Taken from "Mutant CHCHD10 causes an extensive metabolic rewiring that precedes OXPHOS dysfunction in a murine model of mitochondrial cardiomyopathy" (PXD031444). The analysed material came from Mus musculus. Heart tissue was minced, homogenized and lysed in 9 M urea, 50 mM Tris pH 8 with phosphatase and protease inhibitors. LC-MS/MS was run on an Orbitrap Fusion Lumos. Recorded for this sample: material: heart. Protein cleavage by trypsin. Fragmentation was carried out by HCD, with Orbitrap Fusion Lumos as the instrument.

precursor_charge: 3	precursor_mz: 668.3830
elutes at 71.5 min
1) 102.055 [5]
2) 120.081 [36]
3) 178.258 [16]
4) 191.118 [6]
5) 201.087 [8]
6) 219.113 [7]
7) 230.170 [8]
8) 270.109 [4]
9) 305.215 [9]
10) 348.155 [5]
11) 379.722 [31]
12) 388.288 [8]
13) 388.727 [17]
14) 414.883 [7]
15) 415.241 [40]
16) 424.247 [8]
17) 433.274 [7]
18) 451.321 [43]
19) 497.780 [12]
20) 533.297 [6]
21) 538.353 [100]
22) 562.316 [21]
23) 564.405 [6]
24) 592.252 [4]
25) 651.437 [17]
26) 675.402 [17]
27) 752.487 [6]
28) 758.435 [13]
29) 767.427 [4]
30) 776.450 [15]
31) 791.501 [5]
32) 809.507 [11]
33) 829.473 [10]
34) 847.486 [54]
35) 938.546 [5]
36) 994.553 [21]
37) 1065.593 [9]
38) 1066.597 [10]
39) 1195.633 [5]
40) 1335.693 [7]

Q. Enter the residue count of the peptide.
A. 13 amino acid residues.

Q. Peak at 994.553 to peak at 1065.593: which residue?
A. The difference is 71.040, which corresponds to alanine (A), residue mass 71.037.

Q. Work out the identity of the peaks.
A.
m/z 451.321: y1
m/z 538.353: y2
m/z 651.437: y3
m/z 752.487: y4
m/z 809.507: y5
m/z 938.546: y6
m/z 433.274: b1
m/z 562.316: b2
m/z 675.402: b3
m/z 776.450: b4
m/z 847.486: b5
m/z 994.553: b6
m/z 1065.593: b7
m/z 791.501: y5-H2O
m/z 758.435: b4-H2O
m/z 829.473: b5-H2O
m/z 191.118: AF-CO internal
m/z 201.087: AE internal
m/z 219.113: AF internal
m/z 348.155: FAE internal
m/z 102.055: E immonium
m/z 120.081: F immonium
m/z 305.215: tag ion
m/z 1066.597: b7 isotope

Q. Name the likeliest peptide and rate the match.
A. [TMTpro]-QEITAFAEGTISK[TMTpro]
Confidence: 0.99

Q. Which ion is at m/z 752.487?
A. The signal at m/z 752.487 is annotated y4: the last 4 residues (TISK), charge 1+.

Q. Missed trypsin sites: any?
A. No, none.